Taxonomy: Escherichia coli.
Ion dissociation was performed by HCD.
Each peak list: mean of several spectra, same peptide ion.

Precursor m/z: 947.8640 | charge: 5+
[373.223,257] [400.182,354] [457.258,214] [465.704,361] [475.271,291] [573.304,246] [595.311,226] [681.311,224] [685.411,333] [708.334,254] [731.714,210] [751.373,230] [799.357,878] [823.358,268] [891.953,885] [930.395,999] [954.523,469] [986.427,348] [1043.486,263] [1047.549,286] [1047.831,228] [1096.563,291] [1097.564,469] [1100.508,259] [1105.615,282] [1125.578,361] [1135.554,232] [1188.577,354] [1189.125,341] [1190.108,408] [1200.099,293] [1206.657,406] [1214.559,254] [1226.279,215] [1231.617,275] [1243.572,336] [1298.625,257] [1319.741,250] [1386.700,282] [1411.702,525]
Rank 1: HHTFFEMLGNFSFGDYFKHDAIQFAWELLTSEKWFALPK
Estimated probability: 90%
PTMs: none; Matched intensity: 43%; Bond coverage: 11 of 38; Stretches of unproven order: H1-E6, F13-I22, Q23-L28, S31-K39
Fragment assignments:
400.182 → b6 2+
465.704 → b7 2+
595.311 → y10-NH3 2+
681.311 → b11 2+
799.357 → b6
930.395 → b7
1043.486 → b8
1047.549 → y17 2+
1096.563 → y27 3+
1100.508 → b9
1105.615 → y9
1125.578 → y28 3+
1206.657 → y10
1214.559 → b10
1231.617 → y31 3+
1319.741 → y11